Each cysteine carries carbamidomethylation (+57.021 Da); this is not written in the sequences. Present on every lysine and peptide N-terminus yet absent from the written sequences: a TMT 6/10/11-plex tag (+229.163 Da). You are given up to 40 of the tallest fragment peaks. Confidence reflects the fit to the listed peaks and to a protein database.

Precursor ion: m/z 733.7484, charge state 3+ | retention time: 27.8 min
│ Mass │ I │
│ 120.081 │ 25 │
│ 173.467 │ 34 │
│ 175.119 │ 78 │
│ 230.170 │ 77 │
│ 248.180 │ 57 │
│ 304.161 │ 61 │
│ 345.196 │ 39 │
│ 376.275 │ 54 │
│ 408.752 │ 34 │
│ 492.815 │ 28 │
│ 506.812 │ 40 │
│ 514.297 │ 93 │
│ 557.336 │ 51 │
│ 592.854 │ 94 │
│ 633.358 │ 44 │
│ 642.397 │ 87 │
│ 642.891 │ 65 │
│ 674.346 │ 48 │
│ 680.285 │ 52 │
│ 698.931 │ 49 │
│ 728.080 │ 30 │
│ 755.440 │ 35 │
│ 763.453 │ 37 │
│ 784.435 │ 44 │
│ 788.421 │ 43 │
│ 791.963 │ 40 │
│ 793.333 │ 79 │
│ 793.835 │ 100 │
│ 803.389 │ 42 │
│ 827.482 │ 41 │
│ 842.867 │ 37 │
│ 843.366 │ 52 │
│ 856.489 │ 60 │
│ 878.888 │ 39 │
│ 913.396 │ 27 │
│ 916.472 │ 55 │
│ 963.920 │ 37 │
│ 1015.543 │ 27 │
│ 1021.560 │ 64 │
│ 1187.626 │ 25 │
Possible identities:
- DNKPVTAVIEGALEER, probability 0.99
Modified residues: only the fixed ones
Precursor error: -3.6 ppm
Share of listed intensity explained: 43%
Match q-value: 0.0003
Neutral mass: 2198.223 Da
Order not fixed by the main ion series: N2-K3, P4-V5, L13-E14
What each peak is:
y1	175.119
y2	304.161
y6	674.346
y7	803.389
y8	916.472
y9	1015.543
y11	1187.626
b1	345.196
b3++	408.752
b5++	506.812
b6++	557.336
b7++	592.854
b9++	698.931
b10++	763.453
b11++	791.963
b12++	827.482
prec-NH3+++	728.080
tag ion	230.170

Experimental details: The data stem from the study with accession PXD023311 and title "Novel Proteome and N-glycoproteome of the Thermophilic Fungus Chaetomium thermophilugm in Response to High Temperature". Sample source (organism): Thermochaetoides thermophila. Recorded for this sample: strain: CGMCC 3.17990; material: mycelium; medium: CCM medium; time: 3 days growth; temperature: 30, 50 and 55 °C mixed in one TMT set; fraction: 13. Digestion of the proteins employed trypsin. Setup: Q Exactive Plus, HCD.